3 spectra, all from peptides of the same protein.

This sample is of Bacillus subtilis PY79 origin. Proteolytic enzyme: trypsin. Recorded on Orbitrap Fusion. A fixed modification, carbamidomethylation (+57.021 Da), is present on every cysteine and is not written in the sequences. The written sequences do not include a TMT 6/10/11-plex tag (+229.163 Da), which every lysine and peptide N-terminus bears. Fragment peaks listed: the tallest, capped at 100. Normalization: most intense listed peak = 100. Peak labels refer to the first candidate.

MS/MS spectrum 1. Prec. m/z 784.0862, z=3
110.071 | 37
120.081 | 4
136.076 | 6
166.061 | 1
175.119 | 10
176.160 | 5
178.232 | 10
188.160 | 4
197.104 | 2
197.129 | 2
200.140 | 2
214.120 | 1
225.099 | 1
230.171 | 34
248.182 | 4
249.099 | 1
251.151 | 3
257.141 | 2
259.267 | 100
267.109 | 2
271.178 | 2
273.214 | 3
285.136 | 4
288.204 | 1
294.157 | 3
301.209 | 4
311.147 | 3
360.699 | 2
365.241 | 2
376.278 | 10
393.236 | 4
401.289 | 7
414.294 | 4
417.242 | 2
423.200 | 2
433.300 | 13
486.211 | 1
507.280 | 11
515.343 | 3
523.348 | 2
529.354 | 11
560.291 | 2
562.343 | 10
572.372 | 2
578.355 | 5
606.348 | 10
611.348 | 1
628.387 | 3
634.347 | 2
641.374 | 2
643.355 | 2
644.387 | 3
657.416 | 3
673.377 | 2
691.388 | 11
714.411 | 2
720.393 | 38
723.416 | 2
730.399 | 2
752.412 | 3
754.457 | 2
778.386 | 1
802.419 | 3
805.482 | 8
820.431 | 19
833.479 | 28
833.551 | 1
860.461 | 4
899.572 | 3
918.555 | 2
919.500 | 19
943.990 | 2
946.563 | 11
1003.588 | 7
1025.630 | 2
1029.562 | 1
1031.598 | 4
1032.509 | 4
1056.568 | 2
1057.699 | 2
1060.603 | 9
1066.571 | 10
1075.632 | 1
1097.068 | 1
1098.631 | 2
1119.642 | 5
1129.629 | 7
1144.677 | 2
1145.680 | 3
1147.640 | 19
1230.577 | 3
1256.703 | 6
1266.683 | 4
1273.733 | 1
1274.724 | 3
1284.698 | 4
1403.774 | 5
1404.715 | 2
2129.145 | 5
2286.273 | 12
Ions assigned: [(376.278, "y1"), (433.300, "y2"), (562.343, "y3"), (691.388, "y4"), (820.431, "y5"), (919.500, "y6"), (1066.571, "y7"), (1404.715, "y11"), (393.236, "b1"), (507.280, "b2"), (606.348, "b3"), (720.393, "b4"), (833.479, "b5"), (946.563, "b6"), (1003.588, "b7"), (1060.603, "b8"), (1147.640, "b9"), (1284.698, "b10"), (673.377, "y4-18"), (802.419, "y5-18"), (1129.629, "b9-18"), (1266.683, "b10-18"), (365.241, "a1"), (578.355, "a3"), (805.482, "a5"), (1119.642, "a9"), (1256.703, "a10"), (197.104, "internal SH-28"), (214.120, "internal NV"), (225.099, "internal SH"), (257.141, "internal HF-28"), (285.136, "internal HF"), (110.071, "imm H"), (120.081, "imm F"), (136.076, "imm Y"), (230.171, "tag ion")]
Best hit: YNVNIIGGSHFVEEEGK, secure, 99%
Probable co-eluting peptide: ALTETDGDM[+15.9949]DKAIDLLR, charge 3, m/z 784.42; its peaks: y1 175.119, y2 288.204, y3 401.289, b2 414.294, b3 515.343, b4 644.387, b6 860.461, b8 1032.509, y7 1057.699

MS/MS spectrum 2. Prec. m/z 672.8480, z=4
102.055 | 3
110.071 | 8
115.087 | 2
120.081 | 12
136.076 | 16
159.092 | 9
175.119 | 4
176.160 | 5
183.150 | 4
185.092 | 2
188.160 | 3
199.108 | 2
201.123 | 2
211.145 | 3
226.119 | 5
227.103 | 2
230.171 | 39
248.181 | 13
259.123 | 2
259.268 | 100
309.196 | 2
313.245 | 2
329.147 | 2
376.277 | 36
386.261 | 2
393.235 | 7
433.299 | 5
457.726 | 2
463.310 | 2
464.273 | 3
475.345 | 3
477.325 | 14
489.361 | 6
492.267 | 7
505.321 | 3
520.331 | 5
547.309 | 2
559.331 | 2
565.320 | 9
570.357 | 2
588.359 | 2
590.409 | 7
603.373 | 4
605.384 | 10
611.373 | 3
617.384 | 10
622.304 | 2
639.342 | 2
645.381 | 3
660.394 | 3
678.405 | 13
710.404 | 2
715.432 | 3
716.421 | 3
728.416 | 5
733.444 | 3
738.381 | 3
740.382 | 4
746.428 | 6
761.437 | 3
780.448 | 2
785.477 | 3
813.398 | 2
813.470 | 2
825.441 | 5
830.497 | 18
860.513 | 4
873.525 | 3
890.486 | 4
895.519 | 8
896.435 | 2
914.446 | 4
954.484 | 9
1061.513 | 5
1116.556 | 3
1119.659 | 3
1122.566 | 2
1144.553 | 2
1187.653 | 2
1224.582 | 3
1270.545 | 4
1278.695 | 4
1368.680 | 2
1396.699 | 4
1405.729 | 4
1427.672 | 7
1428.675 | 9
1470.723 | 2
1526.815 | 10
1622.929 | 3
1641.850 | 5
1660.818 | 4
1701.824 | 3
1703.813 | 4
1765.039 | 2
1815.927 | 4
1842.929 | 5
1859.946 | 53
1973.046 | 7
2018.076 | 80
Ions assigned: [(376.277, "y1"), (477.325, "y2"), (605.384, "y3"), (733.444, "y4"), (830.497, "y5"), (393.235, "b1"), (464.273, "b2"), (565.320, "b3"), (678.405, "b4"), (825.441, "b5"), (954.484, "b6"), (588.359, "y3-17"), (715.432, "y4-18"), (716.421, "y4-17"), (813.470, "y5-17"), (547.309, "b3-18"), (660.394, "b4-18"), (761.437, "b5-64"), (890.486, "b6-64"), (329.147, "internal NVD"), (102.055, "imm E"), (136.076, "imm Y"), (159.092, "imm W"), (230.171, "tag ion")]
Best hit: YATLM[+15.9949]EWNNVDYLPQQTK, secure, 99%

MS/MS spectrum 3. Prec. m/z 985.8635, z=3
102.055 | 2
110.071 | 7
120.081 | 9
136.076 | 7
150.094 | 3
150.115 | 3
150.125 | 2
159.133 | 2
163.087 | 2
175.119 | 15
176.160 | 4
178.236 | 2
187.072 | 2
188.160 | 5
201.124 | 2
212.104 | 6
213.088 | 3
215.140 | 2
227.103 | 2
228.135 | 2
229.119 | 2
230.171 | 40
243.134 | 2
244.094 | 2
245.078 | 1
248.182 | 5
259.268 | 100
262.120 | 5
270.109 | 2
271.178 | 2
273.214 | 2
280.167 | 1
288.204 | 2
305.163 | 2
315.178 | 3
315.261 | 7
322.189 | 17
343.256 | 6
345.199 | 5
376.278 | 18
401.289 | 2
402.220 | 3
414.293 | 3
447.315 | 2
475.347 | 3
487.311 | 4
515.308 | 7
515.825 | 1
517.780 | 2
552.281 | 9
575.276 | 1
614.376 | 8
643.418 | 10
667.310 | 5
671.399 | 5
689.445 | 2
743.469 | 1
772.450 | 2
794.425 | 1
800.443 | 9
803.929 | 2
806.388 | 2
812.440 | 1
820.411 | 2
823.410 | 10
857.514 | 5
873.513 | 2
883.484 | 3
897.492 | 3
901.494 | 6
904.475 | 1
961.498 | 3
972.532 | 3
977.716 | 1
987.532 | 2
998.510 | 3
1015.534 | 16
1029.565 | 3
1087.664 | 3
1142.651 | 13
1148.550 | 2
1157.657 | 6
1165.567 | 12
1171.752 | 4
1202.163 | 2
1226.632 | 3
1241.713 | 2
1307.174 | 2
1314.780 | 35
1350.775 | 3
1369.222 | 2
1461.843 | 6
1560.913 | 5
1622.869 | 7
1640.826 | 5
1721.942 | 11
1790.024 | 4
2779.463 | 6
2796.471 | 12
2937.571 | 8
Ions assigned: [(175.119, "y1"), (288.204, "y2"), (401.289, "y3"), (643.418, "y5"), (857.514, "y7"), (972.532, "y8"), (1029.565, "y9"), (1142.651, "y10"), (1241.713, "y11"), (345.199, "b1"), (402.220, "b2"), (515.308, "b3"), (614.376, "b4"), (671.399, "b5"), (800.443, "b6"), (901.494, "b7"), (1015.534, "b8"), (1226.632, "b10"), (271.178, "y2-17"), (883.484, "b7-18"), (998.510, "b8-17"), (487.311, "a3"), (772.450, "a6"), (987.532, "a8"), (102.055, "imm E"), (230.171, "tag ion")]
Best hit: DGIVGETNPNIEM[+15.9949]VVIGDVDLEILR, probable, 90%

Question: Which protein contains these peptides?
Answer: Probable hydrolase YhcX (yhcX, P54608).

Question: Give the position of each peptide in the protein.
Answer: YATLMEWNNVDYLPQQTK (203-220), YNVNIIGGSHFVEEEGK (310-326), DGIVGETNPNIEMVVIGDVDLEILR (464-488).

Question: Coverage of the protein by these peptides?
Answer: 12% of the protein: 60 of 513 residues.